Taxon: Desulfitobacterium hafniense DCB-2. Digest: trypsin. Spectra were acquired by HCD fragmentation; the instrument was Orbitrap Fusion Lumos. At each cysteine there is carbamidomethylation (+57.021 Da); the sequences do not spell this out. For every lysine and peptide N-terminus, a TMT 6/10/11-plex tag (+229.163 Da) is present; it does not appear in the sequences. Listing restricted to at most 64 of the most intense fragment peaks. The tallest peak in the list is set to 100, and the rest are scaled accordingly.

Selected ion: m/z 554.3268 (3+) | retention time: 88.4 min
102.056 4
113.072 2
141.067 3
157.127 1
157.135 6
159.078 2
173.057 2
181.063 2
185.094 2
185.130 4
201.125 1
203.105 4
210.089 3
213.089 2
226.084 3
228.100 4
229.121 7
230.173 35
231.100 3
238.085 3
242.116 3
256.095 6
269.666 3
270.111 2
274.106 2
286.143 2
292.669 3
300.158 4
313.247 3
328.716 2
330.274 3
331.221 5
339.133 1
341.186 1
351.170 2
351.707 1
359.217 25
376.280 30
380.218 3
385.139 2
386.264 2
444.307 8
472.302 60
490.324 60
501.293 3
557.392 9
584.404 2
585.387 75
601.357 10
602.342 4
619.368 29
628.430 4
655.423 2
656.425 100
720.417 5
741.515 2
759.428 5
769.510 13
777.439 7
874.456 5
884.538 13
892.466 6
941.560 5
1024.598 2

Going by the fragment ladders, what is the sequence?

The 3+ precursor ion, m/z 554.3268, has neutral mass 1659.959 Da.

The y series goes from the C-terminus, and its starting value is water plus a proton (19.018):
y1 376.280: +357.262 = K(+229.16)
y2 490.324: +114.044 = N
y3 619.368: +129.044 = E
y4 720.417: +101.049 = T
y5 777.439: +57.022 = G
y6 892.466: +115.027 = D
From the last y ion to the intact peptide (MH+): 768.50 = an open gap

The b ladder begins at 1.007 (a proton) and is read from the N-terminus:
b1 359.217: +358.210 = E with the terminal +229.16
b2 472.302: +113.085 = L/I
b3 585.387: +113.085 = L/I
b4 656.425: +71.038 = A
b5 769.510: +113.085 = L/I
b6 884.538: +115.028 = D
b7 941.560: +57.022 = G

The peptide in the match is ELIALDGTENK, at 1659.945 Da by calculation. These steps cannot tell L from I.

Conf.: 99%
Identified fragments:
m/z 656.425: b4+
m/z 585.387: b3+
m/z 490.324: y2+
m/z 472.302: b2+
m/z 230.173: tag ion
m/z 376.280: y1+
m/z 619.368: y3+
m/z 359.217: b1+
m/z 884.538: b6+
m/z 769.510: b5+
m/z 601.357: y3-H2O+
m/z 557.392: a3+
m/z 444.307: a2+
m/z 777.439: y5+
m/z 229.121: internal LD
m/z 256.095: internal DGT-H2O
m/z 157.135: internal IA-CO
m/z 892.466: y6+
m/z 941.560: b7+
m/z 874.456: y6-H2O+
m/z 720.417: y4+
m/z 759.428: y5-H2O+
m/z 331.221: a1+
m/z 300.158: internal ALD
m/z 628.430: a4+
m/z 185.130: internal IA
m/z 203.105: internal TE-CO
m/z 102.056: imm. E
m/z 602.342: y3-NH3+
m/z 141.067: internal GT-H2O
m/z 380.218: y5-H2O++
m/z 231.100: internal TE
m/z 159.078: internal GT
m/z 1024.598: b8-H2O+
m/z 741.515: a5+
m/z 213.089: internal TE-H2O
m/z 173.057: internal DG
m/z 274.106: internal DGT
m/z 286.143: internal LDG
m/z 201.125: internal LD-CO
m/z 351.707: y4-H2O++